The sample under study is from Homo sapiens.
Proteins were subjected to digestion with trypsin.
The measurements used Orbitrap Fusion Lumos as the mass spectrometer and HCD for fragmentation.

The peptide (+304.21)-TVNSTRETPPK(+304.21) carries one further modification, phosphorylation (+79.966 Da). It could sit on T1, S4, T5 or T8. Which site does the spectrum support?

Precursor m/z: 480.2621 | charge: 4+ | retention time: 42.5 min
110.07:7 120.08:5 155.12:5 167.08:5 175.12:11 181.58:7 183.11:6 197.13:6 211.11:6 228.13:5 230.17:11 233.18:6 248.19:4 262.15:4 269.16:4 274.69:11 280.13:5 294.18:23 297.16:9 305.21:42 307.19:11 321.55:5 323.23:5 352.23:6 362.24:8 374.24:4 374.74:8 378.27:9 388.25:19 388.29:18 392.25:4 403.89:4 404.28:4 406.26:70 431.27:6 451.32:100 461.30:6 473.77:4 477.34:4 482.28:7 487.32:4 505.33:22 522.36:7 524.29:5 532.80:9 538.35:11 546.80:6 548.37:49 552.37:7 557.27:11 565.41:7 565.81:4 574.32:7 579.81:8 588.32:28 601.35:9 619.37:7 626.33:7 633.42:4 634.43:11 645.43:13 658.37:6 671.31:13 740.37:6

ion(s): b6^2 at 482.28 and b7^2 at 546.80 | fits: T8 | does not fit: T5. Judged by b6^2 at 482.28 and b7^2 at 546.80, the fit is to T8 and not to S4. Looking at b1 at 406.26, b2 at 505.33 and b3 at 619.37, the match is with T8, not with T1. The answer is T8, corresponding to (+304.21)-TVNSTRET(+79.97)PPK(+304.21).

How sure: 0.95
Interpreted peaks: 274.69 [y2^2] | 305.21 [cleaved tag] | 378.27 [a1] | 406.26 [b1] | 451.32 [y1] | 473.77 [b6-NH3^2] | 477.34 [a2] | 482.28 [b6^2] | 487.32 [b2-H2O] | 505.33 [b2] | 546.80 [b7^2] | 548.37 [y2] | 588.32 [b8-H3PO4^2] | 601.35 [y8-H3PO4^2] | 619.37 [b3] | 645.43 [y3] | 658.37 [y9-H3PO4^2]